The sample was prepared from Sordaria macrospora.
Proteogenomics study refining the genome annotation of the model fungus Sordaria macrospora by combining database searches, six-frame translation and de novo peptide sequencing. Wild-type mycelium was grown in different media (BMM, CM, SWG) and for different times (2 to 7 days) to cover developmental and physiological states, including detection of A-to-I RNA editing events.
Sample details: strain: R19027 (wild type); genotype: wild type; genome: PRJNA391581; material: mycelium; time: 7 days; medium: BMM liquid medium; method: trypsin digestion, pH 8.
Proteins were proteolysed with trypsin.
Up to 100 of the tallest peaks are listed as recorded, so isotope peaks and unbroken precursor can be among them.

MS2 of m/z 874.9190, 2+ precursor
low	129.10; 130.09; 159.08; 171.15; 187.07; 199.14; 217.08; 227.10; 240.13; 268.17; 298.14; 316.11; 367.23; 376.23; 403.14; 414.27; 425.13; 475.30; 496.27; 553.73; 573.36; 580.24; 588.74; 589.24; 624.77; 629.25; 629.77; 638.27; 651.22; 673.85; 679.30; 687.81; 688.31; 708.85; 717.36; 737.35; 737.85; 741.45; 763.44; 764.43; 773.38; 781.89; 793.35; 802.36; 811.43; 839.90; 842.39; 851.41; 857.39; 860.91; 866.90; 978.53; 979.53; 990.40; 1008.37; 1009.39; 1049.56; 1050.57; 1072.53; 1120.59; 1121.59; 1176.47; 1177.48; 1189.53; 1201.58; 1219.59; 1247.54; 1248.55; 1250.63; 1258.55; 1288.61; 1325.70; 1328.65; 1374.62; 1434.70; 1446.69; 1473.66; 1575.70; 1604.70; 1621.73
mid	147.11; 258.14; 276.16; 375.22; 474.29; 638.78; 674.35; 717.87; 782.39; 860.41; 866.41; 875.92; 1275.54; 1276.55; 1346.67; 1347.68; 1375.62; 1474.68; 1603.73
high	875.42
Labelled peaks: no ion series assigned
Rank 1: no peptide assigned
Neutral mass: 1747.823 Da